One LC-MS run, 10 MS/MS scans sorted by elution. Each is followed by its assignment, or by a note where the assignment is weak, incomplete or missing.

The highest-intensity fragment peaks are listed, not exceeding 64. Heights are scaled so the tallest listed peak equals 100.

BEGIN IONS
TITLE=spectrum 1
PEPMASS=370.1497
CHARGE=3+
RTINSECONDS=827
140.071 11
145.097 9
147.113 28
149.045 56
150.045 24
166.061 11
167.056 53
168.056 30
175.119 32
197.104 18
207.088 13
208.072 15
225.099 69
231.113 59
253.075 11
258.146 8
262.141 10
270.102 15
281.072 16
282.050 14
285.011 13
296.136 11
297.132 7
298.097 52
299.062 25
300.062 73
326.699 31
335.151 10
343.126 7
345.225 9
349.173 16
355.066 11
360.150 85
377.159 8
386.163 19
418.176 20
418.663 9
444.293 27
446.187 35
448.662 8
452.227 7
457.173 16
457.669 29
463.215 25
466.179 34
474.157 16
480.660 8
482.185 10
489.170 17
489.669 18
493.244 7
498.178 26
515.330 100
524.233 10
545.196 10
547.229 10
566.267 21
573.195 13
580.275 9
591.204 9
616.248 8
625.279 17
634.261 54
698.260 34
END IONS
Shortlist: {"LC(cam)HSEM(ox)C(cam)R": "70%", "anything else": "30%"}
Assignments: 175.119 (y1+ +R), 335.151 (y2+ +C(cam)), 482.185 (y3+ +M(ox)), 698.260 (y5+ +SE), 498.178 (y7++ +C(cam)H), 547.229 (y4-CH4SO+), 634.261 (y5-CH4SO+), 466.179 (y7-CH4SO++), 489.170 (y7-H2O++), 489.669 (y7-NH3++)

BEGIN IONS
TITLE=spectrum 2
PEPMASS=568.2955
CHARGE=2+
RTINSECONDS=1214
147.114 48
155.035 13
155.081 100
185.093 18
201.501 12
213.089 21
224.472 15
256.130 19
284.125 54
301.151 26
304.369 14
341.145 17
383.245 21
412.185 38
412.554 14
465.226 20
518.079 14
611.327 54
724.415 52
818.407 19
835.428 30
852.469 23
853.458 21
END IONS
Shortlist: {"(+26)-AGEQINNHVK": "90%"}
Assignments: 147.114 (y1+ +K), 383.245 (y3+ +HV), 611.327 (y5+ +NN), 724.415 (y6+ +I), 852.469 (y7+ +Q), 155.081 (b2+ +(+26)-AG), 284.125 (b3+ +E), 412.185 (b4+ +Q), 256.130 (a3+)

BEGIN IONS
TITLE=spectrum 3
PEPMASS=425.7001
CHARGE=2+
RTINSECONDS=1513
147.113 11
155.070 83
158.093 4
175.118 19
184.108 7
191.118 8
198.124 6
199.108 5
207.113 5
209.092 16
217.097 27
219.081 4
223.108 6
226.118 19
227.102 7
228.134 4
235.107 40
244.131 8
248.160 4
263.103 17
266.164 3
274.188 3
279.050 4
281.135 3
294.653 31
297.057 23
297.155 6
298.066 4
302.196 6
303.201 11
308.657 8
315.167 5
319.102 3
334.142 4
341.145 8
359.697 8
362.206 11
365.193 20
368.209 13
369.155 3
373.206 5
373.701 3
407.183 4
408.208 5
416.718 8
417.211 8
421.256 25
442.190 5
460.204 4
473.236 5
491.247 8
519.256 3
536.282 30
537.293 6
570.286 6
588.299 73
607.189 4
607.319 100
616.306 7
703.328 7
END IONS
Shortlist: {"FDPENTK": "99%"}
Assignments: 147.113 (y1+ +K), 248.160 (y2+ +T), 362.206 (y3+ +N), 491.247 (y4+ +E), 588.299 (y5+ +P), 294.653 (y5++), 703.328 (y6+ +D), 263.103 (b2+ +FD), 473.236 (y4-H2O+), 570.286 (y5-H2O+), 235.107 (a2+), 341.145 (int PEN)

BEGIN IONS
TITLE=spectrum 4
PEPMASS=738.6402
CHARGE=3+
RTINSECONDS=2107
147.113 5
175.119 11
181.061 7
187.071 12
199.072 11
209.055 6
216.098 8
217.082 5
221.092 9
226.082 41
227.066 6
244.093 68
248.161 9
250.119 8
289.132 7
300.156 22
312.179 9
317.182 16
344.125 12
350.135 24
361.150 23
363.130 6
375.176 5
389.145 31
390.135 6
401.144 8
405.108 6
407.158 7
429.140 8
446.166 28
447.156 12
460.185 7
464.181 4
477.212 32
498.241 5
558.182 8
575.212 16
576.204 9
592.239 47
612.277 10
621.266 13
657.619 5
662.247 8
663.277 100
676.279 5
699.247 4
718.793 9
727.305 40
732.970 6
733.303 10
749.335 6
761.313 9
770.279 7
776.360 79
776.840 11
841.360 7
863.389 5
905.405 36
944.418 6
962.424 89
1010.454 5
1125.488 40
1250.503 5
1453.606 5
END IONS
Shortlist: {"DEC(cam)KEVPDAC(cam)FNHNGEHR": "99%"}
Assignments: 175.119 (y1+ +R), 312.179 (y2+ +H), 498.241 (y4+ +GE), 749.335 (y6+ +HN), 375.176 (y6++), 863.389 (y7+ +N), 1010.454 (y8+ +F), 621.266 (y10++ +AC(cam)), 1453.606 (y12+ +PD), 727.305 (y12++), 776.840 (y13++ +V), 841.360 (y14++ +E), 905.405 (y15++ +K), 405.108 (b3+ +DEC(cam)), 662.247 (b5+ +KE), 761.313 (b6+ +V), 718.793 (y12-NH3++), 227.066 (b2-H2O+), 217.082 (a2+), 732.970 (prec-NH3+++), 733.303 (prec-NH3+++ isotope)

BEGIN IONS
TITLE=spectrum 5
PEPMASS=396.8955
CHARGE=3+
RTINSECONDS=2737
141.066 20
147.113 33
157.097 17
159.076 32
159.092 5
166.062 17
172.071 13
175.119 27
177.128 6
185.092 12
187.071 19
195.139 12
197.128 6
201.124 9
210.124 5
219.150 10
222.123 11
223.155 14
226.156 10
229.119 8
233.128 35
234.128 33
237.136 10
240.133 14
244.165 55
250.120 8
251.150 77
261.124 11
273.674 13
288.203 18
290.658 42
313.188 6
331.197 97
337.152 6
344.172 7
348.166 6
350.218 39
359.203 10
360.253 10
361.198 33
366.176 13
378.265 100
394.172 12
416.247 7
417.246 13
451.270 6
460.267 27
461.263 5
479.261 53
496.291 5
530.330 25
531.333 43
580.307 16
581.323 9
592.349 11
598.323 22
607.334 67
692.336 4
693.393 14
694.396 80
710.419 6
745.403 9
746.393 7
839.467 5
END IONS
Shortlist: {"LHVEINGIS(-h2o)PK": "25%", "anything else": "75%"}
Assignments: 147.113 (y1+ +K), 244.165 (y2+ +P), 313.188 (y3+ +S(-h2o)), 157.097 (y3++), 710.419 (y7+), 839.467 (y8+ +E), 359.203 (y10+++ +HV), 251.150 (b2+ +LH), 350.218 (b3+ +V), 479.261 (b4+ +E), 240.133 (b4++), 592.349 (b5+ +I), 226.156 (y2-H2O+), 580.307 (y6-NH3+), 290.658 (y6-NH3++), 693.393 (y7-NH3+), 745.403 (b7-H2O+), 223.155 (a2+), 451.270 (a4+), 348.166 (int HVE-H2O), 366.176 (int HVE)

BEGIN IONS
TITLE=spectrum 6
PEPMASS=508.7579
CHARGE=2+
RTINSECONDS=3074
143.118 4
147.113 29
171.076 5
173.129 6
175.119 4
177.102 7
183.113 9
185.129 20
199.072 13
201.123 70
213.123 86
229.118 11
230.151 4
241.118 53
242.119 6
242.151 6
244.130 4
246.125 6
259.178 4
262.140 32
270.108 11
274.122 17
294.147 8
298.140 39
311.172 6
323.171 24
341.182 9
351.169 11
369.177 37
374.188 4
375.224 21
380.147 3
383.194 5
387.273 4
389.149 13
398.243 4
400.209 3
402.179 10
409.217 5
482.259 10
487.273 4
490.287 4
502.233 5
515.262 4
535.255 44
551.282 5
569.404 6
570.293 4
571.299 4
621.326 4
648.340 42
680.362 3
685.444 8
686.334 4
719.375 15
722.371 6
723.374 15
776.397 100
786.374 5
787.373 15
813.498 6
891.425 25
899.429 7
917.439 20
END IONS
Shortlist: {"(+26)-VDGALC(cam)LDK": "85%", "anything else": "15%"}
Assignments: 147.113 (y1+ +K), 262.140 (y2+ +D), 375.224 (y3+ +L), 535.255 (y4+ +C(cam)), 648.340 (y5+ +L), 719.375 (y6+ +A), 776.397 (y7+ +G), 891.425 (y8+ +D), 241.118 (b2+ +(+26)-VD), 298.140 (b3+ +G), 369.177 (b4+ +A), 482.259 (b5+ +L), 244.130 (y2-H2O+), 351.169 (b4-H2O+), 213.123 (a2+), 341.182 (a4+), 185.129 (int AL), 201.123 (int LD-CO), 229.118 (int LD), 242.151 (int GAL), 246.125 (int LC(cam)-CO), 274.122 (int LC(cam)), 389.149 (int C(cam)LD), 402.179 (int GALC(cam)), 502.233 (int LC(cam)LD)

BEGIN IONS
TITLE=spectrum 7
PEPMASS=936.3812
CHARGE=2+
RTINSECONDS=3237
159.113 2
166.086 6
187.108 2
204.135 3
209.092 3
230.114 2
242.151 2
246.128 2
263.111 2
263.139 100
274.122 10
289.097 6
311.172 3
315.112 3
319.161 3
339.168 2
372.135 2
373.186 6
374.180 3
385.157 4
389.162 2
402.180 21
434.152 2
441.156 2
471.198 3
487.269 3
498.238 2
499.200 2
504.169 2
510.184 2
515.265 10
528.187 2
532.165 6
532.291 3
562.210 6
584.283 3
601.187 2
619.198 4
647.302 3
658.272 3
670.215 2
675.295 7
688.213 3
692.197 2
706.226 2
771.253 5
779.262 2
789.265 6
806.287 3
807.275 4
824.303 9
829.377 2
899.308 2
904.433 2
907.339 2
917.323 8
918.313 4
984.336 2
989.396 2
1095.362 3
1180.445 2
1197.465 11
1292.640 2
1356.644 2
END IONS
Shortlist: {"LC(cam)QLC(cam)PGC(cam)GC(cam)SSTQPF": "99%"}
Assignments: 166.086 (y1+ +F), 263.139 (y2+ +P), 1197.465 (y11+), 274.122 (b2+ +LC(cam)), 402.180 (b3+ +Q), 515.265 (b4+ +L), 675.295 (b5+ +C(cam)), 829.377 (b7+ +PG), 989.396 (b8+ +C(cam)), 373.186 (y3-H2O+), 1180.445 (y11-NH3+), 385.157 (b3-NH3+), 498.238 (b4-NH3+), 658.272 (b5-NH3+), 246.128 (a2+), 487.269 (a4+), 647.302 (a5+), 230.114 (int TQ), 242.151 (int QL), 289.097 (int C(cam)Q), 315.112 (int C(cam)PG), 372.135 (int PGC(cam)G), 532.165 (int PGC(cam)GC(cam)), 562.210 (int C(cam)QLC(cam)), 619.198 (int PGC(cam)GC(cam)S)

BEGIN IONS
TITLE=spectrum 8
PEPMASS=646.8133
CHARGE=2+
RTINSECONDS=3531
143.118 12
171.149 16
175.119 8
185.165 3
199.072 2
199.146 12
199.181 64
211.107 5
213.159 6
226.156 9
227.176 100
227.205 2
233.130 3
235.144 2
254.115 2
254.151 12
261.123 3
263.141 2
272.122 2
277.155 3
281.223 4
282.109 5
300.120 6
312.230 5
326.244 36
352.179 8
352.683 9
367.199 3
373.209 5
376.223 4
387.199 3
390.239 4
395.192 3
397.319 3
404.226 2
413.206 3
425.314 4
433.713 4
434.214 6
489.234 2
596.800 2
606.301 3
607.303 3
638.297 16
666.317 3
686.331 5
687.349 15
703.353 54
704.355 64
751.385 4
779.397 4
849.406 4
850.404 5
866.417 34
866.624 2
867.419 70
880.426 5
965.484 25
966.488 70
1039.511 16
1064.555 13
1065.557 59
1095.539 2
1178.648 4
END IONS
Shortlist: {"(+26)-DGTIEIPSC(cam)FK": "35%", "anything else": "65%"}
Assignments: 638.297 (y5+), 751.385 (y6+ +I), 880.426 (y7+ +E), 199.072 (b2+ +(+26)-DG), 300.120 (b3+ +T), 413.206 (b4+ +I), 277.155 (y2-NH3+), 282.109 (b3-H2O+), 395.192 (b4-H2O+), 272.122 (a3+)

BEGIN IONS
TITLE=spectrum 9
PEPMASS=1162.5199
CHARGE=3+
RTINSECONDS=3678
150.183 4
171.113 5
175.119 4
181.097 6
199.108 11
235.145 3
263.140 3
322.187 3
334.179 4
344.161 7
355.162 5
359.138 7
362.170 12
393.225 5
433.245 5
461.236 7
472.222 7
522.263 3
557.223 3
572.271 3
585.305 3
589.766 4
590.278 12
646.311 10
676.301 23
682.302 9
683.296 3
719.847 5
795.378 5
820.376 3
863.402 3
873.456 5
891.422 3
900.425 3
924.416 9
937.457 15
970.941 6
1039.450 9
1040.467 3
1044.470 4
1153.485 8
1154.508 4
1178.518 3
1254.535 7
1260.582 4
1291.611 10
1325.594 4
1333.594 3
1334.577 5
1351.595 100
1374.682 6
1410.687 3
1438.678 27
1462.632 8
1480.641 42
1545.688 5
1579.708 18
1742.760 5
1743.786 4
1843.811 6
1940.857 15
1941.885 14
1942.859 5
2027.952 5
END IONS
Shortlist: {"LC(cam)M(diox)AALSHQPQEFPTYVEPTNDEIC(cam)EAFR": "85%", "anything else": "15%"}
Assignments: 175.119 (y1+ +R), 322.187 (y2+ +F), 393.225 (y3+ +A), 522.263 (y4+ +E), 682.302 (y5+ +C(cam)), 795.378 (y6+ +I), 924.416 (y7+ +E), 1039.450 (y8+ +D), 1153.485 (y9+ +N), 1254.535 (y10+ +T), 1351.595 (y11+ +P), 676.301 (y11++), 1480.641 (y12+ +E), 1579.708 (y13+ +V), 1742.760 (y14+ +Y), 1843.811 (y15+ +T), 1940.857 (y16+ +P), 970.941 (y16++), 1044.470 (b9+), 1545.688 (b13+), 1743.786 (b15+ +PT), 1333.594 (y11-H2O+), 1334.577 (y11-NH3+), 1462.632 (y12-H2O+), 863.402 (b15-H2O++), 171.113 (int PT-CO), 181.097 (int PT-H2O), 199.108 (int PT), 235.145 (int YV-CO), 263.140 (int YV), 344.161 (int PTY-H2O), 355.162 (int PQE), 362.170 (int PTY), 461.236 (int PTYV), 557.223 (int PTNDE), 590.278 (int PTYVE)

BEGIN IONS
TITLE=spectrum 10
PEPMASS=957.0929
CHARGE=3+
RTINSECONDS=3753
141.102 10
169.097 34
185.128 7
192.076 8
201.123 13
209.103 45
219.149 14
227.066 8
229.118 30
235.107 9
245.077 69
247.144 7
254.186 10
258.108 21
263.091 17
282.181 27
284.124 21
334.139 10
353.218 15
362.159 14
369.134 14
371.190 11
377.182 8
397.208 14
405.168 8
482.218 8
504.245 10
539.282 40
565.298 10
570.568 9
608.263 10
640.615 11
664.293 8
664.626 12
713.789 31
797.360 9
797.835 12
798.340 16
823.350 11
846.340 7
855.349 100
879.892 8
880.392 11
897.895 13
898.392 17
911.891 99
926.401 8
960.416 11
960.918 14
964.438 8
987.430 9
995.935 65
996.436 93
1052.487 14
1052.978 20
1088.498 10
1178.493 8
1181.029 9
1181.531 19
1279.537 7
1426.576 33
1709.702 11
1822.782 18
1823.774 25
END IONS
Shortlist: {"AHC(cam)LSEVEHDTM(ox)PADLPAIAADFVED": "99%"}
Assignments: 263.091 (y2+ +ED), 362.159 (y3+ +V), 209.103 (b2+ +AH), 369.134 (b3+ +C(cam)), 482.218 (b4+ +L), 797.360 (b7+ +SEV), 926.401 (b8+ +E), 1178.493 (b10+ +HD), 1279.537 (b11+ +T), 1426.576 (b12+ +M(ox)), 713.789 (b12++), 797.835 (b14++ +PA), 1709.702 (b15+ +D), 855.349 (b15++), 1822.782 (b16+ +L), 911.891 (b16++), 960.416 (b17++ +P), 995.935 (b18++ +A), 1052.487 (b19++ +I), 1181.029 (b22++ +AAD), 245.077 (y2-H2O+), 846.340 (b15-H2O++), 141.102 (int PA-CO), 169.097 (int PA), 185.128 (int AI), 201.123 (int LS), 219.149 (int FV-CO), 229.118 (int EV), 247.144 (int FV), 258.108 (int AAD), 282.181 (int LPA), 284.124 (int PAD), 334.139 (int ADF), 353.218 (int PAIA), 371.190 (int IAAD), 397.208 (int PADL), 539.282 (int PAIAAD), 565.298 (int PADLPA), 798.340 (b14++ isotope), 960.918 (b17++ isotope), 996.436 (b18++ isotope), 1181.531 (b22++ isotope), 1823.774 (b16+ isotope)

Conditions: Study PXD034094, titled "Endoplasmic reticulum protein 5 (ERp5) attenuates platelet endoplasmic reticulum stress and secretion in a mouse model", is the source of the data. This one is from Mus musculus. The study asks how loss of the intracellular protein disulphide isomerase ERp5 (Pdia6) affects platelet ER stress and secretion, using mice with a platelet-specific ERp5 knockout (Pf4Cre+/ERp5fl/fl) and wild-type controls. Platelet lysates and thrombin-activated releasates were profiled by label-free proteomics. Recorded for this sample: genotype: wild type; material: platelet releasate; treatment: thrombin 0.5 U/ml; time: 5 min; sex: male. enzyme=trypsin. Spectra were recorded on Q Exactive HF using HCD fragmentation.